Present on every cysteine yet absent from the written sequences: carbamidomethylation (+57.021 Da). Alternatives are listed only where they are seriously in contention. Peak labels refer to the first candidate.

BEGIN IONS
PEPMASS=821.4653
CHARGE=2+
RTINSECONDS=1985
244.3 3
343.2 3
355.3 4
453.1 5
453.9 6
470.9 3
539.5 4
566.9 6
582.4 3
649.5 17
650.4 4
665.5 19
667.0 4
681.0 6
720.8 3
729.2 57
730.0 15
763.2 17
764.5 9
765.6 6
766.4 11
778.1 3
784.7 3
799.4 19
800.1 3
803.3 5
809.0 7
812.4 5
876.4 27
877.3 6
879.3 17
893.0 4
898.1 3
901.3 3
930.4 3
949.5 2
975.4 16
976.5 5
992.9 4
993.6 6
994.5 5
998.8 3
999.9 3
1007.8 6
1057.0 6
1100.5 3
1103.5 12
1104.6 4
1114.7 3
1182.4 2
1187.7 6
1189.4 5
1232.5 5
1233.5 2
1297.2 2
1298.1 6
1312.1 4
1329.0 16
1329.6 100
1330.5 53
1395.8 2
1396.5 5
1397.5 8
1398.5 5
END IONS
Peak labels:
  453.1 y3
  763.2 y6
  876.4 y7
  975.4 y8
  1103.5 y9
  1232.5 y10
  1329.6 y11
  665.5 y11(2+)
  729.2 y12(2+)
  766.4 b7
  879.3 b8
  993.6 b9
  1189.4 b11
  649.5 y5 or b6-H2O
  812.4 p-H2O(2+)
  877.3 y7 13C
  994.5 b9 13C
  1104.6 y9 13C
  1233.5 y10 13C
  1330.5 y11 13C
Hits:
- IAKPEQVINPVFMR: 99%
Modified residues: none | Elemental formula: C75H124N20O19S | Calculated monoisotopic mass: 1640.9072 Da | Error: +5.4 ppm | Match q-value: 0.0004 | Source protein: Homoserine dehydrogenase (C8U37_10196, A0A2T5IR10) | Protein positions: 341-354 | Protein's organism: Trichococcus patagoniensis | Precursor neutral mass: 1640.916 Da | Order taken from the database: I1-A2, P10-V11, F12-R14

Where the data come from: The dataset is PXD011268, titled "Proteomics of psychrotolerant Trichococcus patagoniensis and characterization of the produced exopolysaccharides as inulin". organism=Trichococcus patagoniensis. The sample: strain: DSM 18806T; material: cells; treatment: growth at 30 °C; extract: French press lysate, in-gel tryptic digest; fraction: gel slice b. Protease used: trypsin. Peptides were fragmented with CID and the spectra were recorded on LTQ Orbitrap. MS2 resolution: low (0.5 m/z tolerance).